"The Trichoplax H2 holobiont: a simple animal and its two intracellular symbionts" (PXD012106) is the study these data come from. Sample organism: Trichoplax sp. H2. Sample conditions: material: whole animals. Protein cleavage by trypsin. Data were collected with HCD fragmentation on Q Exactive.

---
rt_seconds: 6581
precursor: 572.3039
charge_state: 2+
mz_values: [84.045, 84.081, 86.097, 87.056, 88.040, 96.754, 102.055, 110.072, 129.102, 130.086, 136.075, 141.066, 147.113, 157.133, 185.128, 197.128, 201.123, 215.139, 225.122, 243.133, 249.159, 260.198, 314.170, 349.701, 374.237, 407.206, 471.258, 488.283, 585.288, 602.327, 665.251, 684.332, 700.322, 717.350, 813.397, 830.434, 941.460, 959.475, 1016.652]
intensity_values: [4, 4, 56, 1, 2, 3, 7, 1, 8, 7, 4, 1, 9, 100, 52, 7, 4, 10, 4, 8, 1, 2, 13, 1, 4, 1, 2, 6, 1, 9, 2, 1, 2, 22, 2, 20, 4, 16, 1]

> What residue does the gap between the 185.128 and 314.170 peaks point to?
Delta = 129.042; match: glutamate (E) (residue mass 129.043).

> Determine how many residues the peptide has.
It contains 10 residues.

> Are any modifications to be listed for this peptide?
No, there is none to report.

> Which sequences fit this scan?
ALELDNNNIK, 99%

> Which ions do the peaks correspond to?
84.05 is imm. E-H2O, 84.08 is imm. K-NH3, 86.10 is imm. L/I, 87.06 is imm. N, 88.04 is imm. D, 102.06 is imm. E, 129.10 is y1-H2O, 130.09 is y1-NH3, 147.11 is y1, 157.13 is a2, 185.13 is b2, 215.14 is LE-CO internal, 225.12 is LE-H2O internal, 243.13 is LE internal, 260.20 is y2, 314.17 is b3, 374.24 is y3, 407.21 is y7-NH3^2+, 471.26 is y4-NH3, 488.28 is y4, 602.33 is y5, 700.32 is y6-NH3, 717.35 is y6, 830.43 is y7, 941.46 is y8-H2O, 959.48 is y8